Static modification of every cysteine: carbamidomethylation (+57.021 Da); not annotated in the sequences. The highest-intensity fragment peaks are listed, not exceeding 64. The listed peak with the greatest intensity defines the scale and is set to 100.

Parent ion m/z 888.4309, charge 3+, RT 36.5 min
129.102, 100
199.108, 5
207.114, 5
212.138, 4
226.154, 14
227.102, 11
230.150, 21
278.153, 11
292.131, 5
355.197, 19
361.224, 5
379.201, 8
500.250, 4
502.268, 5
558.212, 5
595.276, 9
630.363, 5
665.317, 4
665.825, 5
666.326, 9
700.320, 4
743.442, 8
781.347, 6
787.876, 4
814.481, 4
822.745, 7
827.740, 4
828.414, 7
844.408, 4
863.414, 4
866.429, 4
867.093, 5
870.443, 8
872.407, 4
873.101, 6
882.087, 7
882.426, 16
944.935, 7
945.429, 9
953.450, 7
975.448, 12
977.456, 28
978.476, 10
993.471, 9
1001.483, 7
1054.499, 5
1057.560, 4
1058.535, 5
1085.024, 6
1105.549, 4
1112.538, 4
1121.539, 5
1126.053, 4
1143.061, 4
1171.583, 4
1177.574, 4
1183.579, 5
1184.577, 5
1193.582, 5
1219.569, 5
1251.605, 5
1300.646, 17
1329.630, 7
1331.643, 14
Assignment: no confident match
Observed mass: 2662.271 Da

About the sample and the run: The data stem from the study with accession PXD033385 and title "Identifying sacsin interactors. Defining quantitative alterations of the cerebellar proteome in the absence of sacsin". Species in the dataset: Homo sapiens and Mus musculus. Sample details: strain: C57BL/6; material: cerebellum; genotype: Sacs knockout; extract: whole tissue lysate (8 M urea); method: Orbitrap Exploris 480. Digest: trypsin. Which fragmentation method? HCD.